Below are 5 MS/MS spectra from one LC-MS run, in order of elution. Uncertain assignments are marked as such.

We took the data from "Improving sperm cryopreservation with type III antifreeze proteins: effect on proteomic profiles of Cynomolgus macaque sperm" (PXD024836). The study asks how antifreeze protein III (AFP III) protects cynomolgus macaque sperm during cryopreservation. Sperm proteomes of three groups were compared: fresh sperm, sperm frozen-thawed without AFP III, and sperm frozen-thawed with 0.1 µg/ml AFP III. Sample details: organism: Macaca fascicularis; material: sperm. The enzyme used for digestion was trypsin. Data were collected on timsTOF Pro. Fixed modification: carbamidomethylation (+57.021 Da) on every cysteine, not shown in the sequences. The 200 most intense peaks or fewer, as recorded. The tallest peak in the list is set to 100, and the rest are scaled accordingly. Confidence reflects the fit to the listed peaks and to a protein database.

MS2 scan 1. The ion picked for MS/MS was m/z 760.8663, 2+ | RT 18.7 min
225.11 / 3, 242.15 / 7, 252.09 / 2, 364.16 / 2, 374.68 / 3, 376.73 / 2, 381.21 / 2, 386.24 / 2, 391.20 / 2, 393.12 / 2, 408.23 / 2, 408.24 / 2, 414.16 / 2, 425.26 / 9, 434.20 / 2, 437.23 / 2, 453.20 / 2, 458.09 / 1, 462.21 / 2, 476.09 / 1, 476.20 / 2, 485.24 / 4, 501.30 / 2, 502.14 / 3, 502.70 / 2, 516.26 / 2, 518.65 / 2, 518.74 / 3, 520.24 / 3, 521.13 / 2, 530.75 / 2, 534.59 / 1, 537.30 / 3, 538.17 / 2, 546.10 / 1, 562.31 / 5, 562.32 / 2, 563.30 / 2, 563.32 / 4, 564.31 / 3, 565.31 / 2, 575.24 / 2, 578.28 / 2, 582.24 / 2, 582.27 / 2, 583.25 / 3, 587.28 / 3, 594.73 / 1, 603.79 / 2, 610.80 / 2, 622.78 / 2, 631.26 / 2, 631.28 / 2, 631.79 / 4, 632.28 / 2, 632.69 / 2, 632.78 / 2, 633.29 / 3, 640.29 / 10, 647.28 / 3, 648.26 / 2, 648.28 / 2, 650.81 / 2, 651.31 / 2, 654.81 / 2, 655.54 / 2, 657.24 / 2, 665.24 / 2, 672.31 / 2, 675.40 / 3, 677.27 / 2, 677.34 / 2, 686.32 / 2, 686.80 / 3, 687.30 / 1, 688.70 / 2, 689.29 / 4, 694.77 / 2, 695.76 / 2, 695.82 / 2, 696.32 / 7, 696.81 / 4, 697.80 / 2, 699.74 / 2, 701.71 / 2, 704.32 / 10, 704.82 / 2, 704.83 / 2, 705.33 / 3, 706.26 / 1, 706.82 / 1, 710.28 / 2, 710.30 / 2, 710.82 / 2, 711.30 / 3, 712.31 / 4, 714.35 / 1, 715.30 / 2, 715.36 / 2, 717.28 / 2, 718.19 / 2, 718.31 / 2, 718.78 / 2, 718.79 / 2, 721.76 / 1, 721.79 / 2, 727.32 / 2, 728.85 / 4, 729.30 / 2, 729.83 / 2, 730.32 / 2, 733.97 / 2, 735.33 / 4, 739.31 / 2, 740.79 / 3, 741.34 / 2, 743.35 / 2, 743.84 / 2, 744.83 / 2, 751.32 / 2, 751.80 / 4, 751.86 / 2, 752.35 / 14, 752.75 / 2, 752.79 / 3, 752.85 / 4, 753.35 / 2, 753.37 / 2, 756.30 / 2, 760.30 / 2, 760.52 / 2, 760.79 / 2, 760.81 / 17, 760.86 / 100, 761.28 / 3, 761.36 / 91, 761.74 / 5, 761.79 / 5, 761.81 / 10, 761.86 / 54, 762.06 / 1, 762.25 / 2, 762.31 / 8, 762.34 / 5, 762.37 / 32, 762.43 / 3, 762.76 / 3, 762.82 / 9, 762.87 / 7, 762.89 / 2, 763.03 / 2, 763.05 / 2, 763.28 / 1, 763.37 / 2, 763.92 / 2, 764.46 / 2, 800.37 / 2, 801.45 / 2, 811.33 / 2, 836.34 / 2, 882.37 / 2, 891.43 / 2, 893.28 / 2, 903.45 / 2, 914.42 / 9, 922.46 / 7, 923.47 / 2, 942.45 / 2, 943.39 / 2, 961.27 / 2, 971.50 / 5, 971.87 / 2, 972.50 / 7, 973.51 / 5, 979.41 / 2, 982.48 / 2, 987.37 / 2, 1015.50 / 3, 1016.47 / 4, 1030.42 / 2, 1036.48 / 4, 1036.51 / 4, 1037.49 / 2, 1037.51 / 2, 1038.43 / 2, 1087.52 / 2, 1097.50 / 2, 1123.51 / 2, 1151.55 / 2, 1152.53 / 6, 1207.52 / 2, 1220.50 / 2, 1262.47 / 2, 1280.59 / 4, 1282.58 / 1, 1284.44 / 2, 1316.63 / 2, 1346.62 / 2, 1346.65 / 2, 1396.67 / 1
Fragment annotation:
425.26 y3 +HLR
562.32 y4 +H
675.40 y5 +L
922.46 y7 +CS
1036.51 y8 +N
1151.55 y9 +D
640.29 y10++ +Q
704.32 y11++ +Q
242.15 b2 +LQ
485.24 b4 +QD
1346.62 b11
408.24 y3-NH3
631.28 y10-H2O++
631.79 y10-NH3++
695.82 y11-NH3++
582.24 b5-NH3
751.86 precursor-H2O++
752.35 precursor-NH3++
760.86 precursor++
704.82 y11++ isotope
704.83 y11++ isotope
705.33 y11++ 2nd isotope
752.85 precursor-NH3++ isotope
753.35 precursor-NH3++ 2nd isotope
761.36 precursor++ isotope
923.47 y7 isotope
1037.51 y8 isotope
Matches:
- LQQDNCSLHHLR, very high, 99%
Calculated mass: 1519.7314 Da
Termini: one end was not made by the enzyme

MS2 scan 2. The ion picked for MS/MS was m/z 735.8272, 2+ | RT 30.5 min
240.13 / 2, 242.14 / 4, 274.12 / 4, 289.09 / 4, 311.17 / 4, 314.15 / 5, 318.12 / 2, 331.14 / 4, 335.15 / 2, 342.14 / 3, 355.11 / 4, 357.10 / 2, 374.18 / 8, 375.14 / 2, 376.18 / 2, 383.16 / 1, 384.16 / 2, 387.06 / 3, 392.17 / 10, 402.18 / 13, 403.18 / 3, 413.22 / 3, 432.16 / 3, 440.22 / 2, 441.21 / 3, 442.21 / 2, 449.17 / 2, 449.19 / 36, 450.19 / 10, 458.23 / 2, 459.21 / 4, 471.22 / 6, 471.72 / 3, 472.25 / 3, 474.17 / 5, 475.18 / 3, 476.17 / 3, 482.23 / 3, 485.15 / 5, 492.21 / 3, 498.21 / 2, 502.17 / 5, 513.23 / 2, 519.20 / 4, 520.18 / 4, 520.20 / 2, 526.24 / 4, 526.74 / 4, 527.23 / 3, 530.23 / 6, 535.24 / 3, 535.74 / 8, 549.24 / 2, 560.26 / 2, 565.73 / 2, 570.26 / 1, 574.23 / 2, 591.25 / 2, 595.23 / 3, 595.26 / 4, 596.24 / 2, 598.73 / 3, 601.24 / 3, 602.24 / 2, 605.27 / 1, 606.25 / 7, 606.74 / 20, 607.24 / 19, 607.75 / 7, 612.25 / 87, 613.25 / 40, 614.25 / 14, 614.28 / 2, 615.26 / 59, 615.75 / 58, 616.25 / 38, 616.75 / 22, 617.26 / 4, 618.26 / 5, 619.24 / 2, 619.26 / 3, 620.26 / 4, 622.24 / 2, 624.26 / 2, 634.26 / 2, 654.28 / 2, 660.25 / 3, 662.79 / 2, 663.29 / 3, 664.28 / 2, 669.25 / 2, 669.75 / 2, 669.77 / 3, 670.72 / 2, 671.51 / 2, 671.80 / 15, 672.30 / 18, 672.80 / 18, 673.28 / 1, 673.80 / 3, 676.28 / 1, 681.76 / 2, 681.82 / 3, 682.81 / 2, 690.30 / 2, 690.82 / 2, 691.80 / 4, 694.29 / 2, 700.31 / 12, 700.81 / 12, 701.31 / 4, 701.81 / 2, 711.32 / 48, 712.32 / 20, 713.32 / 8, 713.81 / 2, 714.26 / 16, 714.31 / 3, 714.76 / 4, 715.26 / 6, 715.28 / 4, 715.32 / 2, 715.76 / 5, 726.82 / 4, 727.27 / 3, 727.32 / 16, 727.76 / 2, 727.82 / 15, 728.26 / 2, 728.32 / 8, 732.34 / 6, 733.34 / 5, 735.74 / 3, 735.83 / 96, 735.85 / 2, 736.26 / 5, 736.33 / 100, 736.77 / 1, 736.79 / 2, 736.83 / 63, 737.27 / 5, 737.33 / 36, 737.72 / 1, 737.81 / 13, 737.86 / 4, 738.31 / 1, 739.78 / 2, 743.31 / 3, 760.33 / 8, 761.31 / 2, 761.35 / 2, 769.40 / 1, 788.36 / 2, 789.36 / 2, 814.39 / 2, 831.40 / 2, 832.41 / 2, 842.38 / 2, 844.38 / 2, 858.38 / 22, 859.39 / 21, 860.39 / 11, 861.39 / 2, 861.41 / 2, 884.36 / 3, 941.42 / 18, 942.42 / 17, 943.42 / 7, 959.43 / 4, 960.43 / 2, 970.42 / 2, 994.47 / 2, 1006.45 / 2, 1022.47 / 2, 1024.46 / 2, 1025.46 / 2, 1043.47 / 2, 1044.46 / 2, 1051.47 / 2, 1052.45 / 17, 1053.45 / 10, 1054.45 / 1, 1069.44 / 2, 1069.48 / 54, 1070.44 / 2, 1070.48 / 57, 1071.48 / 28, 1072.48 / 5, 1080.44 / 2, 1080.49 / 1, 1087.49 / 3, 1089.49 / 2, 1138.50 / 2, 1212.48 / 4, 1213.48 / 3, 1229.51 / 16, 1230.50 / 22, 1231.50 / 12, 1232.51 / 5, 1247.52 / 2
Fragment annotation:
335.15 y2 +CR
392.17 y3 +G
449.19 y4 +G
612.25 y5 +Y
711.32 y6 +V
858.38 y7 +F
941.42 y8 +T[Dehydrated]
471.22 y8++
1069.48 y9 +Q
535.24 y9++
1229.51 y10 +C
615.26 y10++
671.80 y11++ +L
700.31 y12++ +G
242.14 b3 +AGL
402.18 b4 +C
530.23 b5 +Q
760.33 b7 +T[Dehydrated]F
1022.47 b9 +VY
318.12 y2-NH3
375.14 y3-NH3
432.16 y4-NH3
595.23 y5-NH3
694.29 y6-NH3
1051.47 y9-H2O
1052.45 y9-NH3
526.24 y9-H2O++
1212.48 y10-NH3
606.25 y10-H2O++
606.74 y10-NH3++
662.79 y11-H2O++
663.29 y11-NH3++
691.80 y12-NH3++
595.26 b6-H2O
596.24 b6-NH3
743.31 b7-NH3
842.38 b8-NH3
374.18 a4
732.34 a7
994.47 a9
726.82 precursor-H2O++
727.32 precursor-NH3++
735.83 precursor++
274.12 internal-LC
289.09 internal-CQ
519.20 internal-CQT[Dehydrated]F
403.18 b4 isotope
450.19 y4 isotope
471.72 y8++ isotope
520.20 internal-CQT[Dehydrated]F isotope
526.74 y9-H2O++ isotope
607.24 y10-NH3++ isotope
607.75 y10-NH3++ 2nd isotope
613.25 y5 isotope
614.25 y5 2nd isotope
615.75 y10++ isotope
616.25 y10++ 2nd isotope
616.75 y10++ 3rd isotope
672.30 y11++ isotope
672.80 y11++ 2nd isotope
700.81 y12++ isotope
701.31 y12++ 2nd isotope
701.81 y12++ 3rd isotope
712.32 y6 isotope
713.32 y6 2nd isotope
727.82 precursor-NH3++ isotope
728.32 precursor-NH3++ 2nd isotope
736.33 precursor++ isotope
736.83 precursor++ 2nd isotope
737.33 precursor++ 3rd isotope
859.39 y7 isotope
860.39 y7 2nd isotope
861.39 y7 3rd isotope
942.42 y8 isotope
943.42 y8 2nd isotope
1053.45 y9-NH3 isotope
1054.45 y9-NH3 2nd isotope
1070.48 y9 isotope
1071.48 y9 2nd isotope
1072.48 y9 3rd isotope
1213.48 y10-NH3 isotope
Matches:
- AGLCQT[Dehydrated]FVYGGCR, high, 90%
Calculated mass: 1469.6544 Da

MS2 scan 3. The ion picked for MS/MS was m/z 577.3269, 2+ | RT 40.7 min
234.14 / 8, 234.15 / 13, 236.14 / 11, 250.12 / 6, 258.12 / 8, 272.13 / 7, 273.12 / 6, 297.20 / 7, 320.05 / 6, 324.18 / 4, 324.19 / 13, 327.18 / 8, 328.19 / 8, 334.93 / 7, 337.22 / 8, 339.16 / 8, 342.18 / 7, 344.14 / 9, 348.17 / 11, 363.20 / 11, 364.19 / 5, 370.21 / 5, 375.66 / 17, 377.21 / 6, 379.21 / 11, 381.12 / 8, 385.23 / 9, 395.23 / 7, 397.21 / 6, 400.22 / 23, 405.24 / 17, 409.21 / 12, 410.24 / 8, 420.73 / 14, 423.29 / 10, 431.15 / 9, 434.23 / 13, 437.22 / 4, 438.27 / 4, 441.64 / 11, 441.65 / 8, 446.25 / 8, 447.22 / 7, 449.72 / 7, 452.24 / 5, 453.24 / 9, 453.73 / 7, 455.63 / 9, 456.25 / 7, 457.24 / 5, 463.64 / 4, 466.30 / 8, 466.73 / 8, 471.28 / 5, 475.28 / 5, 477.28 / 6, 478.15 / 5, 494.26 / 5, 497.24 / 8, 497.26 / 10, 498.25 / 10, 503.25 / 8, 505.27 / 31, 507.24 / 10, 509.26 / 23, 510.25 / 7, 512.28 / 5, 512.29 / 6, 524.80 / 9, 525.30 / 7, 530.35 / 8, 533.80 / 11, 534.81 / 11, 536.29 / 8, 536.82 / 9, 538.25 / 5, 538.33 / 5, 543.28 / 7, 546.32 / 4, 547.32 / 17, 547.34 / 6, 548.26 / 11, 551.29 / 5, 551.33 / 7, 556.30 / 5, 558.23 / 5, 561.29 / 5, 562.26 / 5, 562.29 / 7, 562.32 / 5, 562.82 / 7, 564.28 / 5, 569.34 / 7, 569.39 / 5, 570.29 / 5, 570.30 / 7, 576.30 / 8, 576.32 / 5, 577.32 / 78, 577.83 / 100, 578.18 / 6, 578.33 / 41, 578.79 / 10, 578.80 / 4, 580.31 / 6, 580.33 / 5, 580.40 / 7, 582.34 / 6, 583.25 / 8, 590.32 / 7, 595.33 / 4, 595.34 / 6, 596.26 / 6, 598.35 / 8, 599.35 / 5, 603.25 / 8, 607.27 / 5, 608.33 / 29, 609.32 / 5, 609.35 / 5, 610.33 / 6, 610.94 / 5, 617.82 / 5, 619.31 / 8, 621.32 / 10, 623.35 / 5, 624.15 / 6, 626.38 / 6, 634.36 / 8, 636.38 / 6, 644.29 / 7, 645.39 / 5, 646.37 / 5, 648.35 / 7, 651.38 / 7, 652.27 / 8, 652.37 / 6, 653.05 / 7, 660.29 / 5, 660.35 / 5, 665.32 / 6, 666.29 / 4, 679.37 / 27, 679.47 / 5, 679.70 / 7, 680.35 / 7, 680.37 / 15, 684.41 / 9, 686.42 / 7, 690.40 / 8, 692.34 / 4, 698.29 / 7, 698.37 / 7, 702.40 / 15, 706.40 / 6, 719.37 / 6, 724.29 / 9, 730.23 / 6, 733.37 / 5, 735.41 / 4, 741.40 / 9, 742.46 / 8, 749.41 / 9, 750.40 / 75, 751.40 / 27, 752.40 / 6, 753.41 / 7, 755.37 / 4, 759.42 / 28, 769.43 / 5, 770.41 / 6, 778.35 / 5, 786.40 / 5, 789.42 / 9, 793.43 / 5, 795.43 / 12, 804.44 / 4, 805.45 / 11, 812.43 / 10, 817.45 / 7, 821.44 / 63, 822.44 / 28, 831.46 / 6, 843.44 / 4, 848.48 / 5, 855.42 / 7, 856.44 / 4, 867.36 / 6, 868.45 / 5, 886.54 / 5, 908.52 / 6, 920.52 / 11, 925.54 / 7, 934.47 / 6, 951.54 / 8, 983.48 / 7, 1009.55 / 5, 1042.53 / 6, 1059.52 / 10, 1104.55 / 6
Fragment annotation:
234.15 y2 +SK
475.28 y5 +AAV
546.32 y6 +A
645.39 y7 +V
702.40 y8 +G
759.42 y9 +G
324.19 b3 +D[Dehydrated]LL
395.23 b4 +A
452.24 b5 +G
509.26 b6 +G
608.33 b7 +V
679.37 b8 +A
750.40 b9 +A
821.44 b10 +A
920.52 b11 +V
684.41 y8-H2O
925.54 y11-H2O
377.21 b4-H2O
434.23 b5-H2O
590.32 b7-H2O
651.38 a8
577.32 precursor++
577.83 precursor++ isotope
578.33 precursor++ 2nd isotope
751.40 b9 isotope
752.40 b9 2nd isotope
822.44 b10 isotope
Matches:
- D[Dehydrated]LLAGGVAAAVSK, moderate, 80%
- something unlisted, very low, 20%

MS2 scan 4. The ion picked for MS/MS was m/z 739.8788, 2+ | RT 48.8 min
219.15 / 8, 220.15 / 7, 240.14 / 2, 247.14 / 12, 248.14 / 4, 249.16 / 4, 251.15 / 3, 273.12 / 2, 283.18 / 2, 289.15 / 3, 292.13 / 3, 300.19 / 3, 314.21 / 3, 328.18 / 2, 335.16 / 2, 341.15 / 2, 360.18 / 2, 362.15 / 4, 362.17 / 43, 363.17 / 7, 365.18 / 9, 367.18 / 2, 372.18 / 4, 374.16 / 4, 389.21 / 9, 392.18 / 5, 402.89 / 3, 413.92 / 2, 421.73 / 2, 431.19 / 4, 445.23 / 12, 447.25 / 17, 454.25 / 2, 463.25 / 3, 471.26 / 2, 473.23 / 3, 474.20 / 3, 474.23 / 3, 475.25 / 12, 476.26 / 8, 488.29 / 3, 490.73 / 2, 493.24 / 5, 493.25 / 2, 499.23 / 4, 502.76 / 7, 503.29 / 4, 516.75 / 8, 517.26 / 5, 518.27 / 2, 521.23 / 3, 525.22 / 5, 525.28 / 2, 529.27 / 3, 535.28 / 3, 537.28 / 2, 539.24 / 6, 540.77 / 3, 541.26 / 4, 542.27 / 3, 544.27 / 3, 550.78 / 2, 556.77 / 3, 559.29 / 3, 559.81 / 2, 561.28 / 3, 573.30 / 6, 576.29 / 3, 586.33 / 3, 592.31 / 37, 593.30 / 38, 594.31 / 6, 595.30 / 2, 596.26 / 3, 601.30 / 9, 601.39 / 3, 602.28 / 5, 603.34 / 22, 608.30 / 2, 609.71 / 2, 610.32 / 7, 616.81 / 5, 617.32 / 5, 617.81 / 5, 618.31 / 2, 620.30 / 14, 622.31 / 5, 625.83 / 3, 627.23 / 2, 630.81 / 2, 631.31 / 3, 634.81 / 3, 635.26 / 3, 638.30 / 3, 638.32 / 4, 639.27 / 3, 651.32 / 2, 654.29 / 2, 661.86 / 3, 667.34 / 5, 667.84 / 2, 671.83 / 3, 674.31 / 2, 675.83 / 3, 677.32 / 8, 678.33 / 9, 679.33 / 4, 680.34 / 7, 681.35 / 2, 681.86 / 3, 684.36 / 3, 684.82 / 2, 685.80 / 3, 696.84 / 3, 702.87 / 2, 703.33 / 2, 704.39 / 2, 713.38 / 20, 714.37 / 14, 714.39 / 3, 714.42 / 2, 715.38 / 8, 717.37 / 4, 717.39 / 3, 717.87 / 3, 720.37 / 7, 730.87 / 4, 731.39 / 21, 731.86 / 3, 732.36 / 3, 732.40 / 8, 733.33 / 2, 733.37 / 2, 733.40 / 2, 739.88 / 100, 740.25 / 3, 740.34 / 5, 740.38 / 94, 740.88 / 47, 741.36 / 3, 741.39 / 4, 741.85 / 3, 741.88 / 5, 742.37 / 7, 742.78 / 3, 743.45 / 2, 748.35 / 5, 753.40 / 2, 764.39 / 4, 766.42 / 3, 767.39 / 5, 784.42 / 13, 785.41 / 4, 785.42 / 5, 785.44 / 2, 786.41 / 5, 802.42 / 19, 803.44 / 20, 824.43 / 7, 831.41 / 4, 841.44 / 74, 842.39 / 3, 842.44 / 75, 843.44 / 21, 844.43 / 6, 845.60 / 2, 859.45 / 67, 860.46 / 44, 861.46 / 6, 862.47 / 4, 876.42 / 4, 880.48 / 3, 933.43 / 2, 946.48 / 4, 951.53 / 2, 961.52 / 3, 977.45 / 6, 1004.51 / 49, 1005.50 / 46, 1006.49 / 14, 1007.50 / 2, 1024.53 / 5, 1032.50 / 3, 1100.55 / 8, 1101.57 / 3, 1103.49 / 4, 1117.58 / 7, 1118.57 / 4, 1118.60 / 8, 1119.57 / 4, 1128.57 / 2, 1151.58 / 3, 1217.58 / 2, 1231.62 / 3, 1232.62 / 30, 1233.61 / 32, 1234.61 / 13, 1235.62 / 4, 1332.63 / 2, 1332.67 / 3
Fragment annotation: nothing assigned
Matches: no confident match

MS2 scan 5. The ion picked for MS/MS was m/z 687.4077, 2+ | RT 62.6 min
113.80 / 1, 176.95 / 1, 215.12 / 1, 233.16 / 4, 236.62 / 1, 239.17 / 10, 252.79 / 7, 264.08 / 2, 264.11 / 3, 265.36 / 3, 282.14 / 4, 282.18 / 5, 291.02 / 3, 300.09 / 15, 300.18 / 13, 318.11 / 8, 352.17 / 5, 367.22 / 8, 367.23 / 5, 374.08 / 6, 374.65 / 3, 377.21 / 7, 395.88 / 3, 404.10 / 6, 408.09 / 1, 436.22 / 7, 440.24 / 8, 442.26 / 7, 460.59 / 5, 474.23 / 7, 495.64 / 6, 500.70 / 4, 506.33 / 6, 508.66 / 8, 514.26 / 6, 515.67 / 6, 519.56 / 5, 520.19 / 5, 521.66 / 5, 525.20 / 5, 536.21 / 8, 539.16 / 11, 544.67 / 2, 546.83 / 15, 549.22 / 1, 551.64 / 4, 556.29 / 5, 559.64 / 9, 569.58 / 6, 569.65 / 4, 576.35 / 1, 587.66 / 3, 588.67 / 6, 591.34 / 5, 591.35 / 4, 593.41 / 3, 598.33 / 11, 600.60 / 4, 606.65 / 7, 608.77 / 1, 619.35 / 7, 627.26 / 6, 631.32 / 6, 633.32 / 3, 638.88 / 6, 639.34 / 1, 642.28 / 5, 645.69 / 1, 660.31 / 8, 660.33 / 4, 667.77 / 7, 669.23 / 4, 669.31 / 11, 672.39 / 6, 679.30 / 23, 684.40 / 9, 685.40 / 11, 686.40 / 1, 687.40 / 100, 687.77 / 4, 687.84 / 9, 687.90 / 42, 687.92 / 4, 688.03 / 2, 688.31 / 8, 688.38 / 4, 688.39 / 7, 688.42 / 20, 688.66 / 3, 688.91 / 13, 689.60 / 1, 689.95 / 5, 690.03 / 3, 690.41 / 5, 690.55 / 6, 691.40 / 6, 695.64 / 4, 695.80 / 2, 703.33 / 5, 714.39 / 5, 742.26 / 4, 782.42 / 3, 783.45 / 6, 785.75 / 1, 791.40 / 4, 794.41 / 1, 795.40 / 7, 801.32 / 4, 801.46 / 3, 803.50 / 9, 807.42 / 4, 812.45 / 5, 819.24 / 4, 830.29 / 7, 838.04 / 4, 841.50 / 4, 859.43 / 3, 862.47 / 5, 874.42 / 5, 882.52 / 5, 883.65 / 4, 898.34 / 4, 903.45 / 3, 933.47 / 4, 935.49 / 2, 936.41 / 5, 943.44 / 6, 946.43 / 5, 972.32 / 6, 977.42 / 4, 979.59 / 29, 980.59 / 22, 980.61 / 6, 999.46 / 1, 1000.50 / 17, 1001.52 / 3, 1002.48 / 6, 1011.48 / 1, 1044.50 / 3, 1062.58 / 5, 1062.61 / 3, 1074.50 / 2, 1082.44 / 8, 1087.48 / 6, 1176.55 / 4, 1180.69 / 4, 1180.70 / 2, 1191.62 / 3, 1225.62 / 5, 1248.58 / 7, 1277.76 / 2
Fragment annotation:
684.40 y6
783.45 y7 +V
882.52 y8 +V
979.59 y9 +P
546.83 y10++ +L
638.88 y12++ +PS
282.14 b3 +PPS
591.35 b6 +LPV
690.41 b7 +V
803.50 b8 +I
377.21 b4-H2O
672.39 b7-H2O
687.40 precursor++
687.90 precursor++ isotope
980.59 y9 isotope
Matches:
- PPSLPVVIGPLER, moderate, 70%
- something unlisted, very low, 30%